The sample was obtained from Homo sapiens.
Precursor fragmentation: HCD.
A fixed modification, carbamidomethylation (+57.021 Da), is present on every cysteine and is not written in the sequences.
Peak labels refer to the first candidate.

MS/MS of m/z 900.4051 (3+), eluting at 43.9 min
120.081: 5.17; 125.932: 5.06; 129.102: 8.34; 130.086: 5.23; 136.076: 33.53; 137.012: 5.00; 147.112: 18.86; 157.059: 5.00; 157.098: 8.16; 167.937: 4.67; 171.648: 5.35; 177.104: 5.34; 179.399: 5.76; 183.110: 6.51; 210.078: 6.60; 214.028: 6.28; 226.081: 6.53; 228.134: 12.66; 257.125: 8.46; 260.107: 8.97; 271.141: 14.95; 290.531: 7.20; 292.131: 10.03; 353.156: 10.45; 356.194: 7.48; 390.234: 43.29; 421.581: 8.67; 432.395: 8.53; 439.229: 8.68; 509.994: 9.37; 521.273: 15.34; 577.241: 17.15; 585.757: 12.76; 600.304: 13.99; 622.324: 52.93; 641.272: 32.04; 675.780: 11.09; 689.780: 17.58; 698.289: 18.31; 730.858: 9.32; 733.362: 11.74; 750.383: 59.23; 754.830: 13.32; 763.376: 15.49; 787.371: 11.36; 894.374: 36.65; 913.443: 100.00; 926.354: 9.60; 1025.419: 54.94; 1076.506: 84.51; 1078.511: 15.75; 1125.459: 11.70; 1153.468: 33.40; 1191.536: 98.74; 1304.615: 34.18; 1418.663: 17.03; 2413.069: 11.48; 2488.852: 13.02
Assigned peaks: 147.112 -> y1 +K | 390.234 -> y4 +SGV | 521.273 -> y5 +M | 622.324 -> y6 +T | 750.383 -> y7 +Q | 913.443 -> y8 +Y | 1076.506 -> y9 +Y | 1191.536 -> y10 +D | 1304.615 -> y11 +L | 1418.663 -> y12 +N | 157.098 -> b2 +VG | 271.141 -> b3 +N | 894.374 -> b8 | 1025.419 -> b9 +M | 1153.468 -> b10 +Q | 577.241 -> b10^2 | 641.272 -> b11^2 +Q | 698.289 -> b12^2 +N | 754.830 -> b13^2 +L | 130.086 -> y1-NH3 | 733.362 -> y7-NH3 | 689.780 -> b12-NH3^2 | 129.102 -> a2 | 228.134 -> internal NL | 257.125 -> internal QQ | 260.107 -> internal MQ | 292.131 -> internal YQ | 356.194 -> internal QNL | 136.076 -> Y immonium
Best match: VGNPEHMEMQQNLDYYQTMSGVK
Probability correct: 99%
Molecular formula: C114H175N31O39S3
Monoisotopic mass: 2698.1826 Da
Bond coverage: 15 of 22
Protein: Prolyl 3-hydroxylase 1 (P3H1, Q32P28)
Location: 171-193
Residues whose order the peaks leave open: V1-G2, P4-E8, S20-V22